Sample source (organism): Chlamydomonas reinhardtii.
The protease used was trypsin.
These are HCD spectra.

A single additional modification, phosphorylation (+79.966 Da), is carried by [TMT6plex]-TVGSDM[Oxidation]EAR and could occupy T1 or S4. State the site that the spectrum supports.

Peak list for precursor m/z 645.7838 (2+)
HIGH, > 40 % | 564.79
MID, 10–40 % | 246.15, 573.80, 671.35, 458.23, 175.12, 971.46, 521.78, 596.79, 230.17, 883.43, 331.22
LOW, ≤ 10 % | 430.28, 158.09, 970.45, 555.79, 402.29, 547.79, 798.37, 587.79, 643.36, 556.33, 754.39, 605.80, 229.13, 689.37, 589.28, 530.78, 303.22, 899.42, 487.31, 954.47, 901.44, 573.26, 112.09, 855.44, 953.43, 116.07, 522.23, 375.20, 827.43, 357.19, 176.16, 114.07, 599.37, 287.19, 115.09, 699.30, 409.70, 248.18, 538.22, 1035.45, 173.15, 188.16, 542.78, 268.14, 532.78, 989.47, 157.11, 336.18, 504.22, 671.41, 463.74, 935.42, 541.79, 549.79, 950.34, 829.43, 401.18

Looking at b1 at 331.22, b2 at 430.28 and b3 at 487.31, the match is with S4, not with T1. The residue carrying it is S4: [TMT6plex]-TVGS[Phospho]DM[Oxidation]EAR.

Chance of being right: 0.99
Peak assignments: 246.15 -> y2, 671.35 -> b5-H3PO4, 458.23 -> y4-CH4SO, 175.12 -> y1, 596.79 -> precursor-H3PO4 2+, 230.17 -> cleaved tag, 331.22 -> b1, 430.28 -> b2, 158.09 -> y1-NH3, 402.29 -> a2, 556.33 -> b4-H3PO4, 229.13 -> y2-NH3, 303.22 -> a1, 487.31 -> b3, 573.26 -> y5-CH4SO, 112.09 -> R-NH3 immonium, 522.23 -> y4, 375.20 -> y3, 357.19 -> y3-H2O, 157.11 -> y1-H2O, 504.22 -> y4-H2O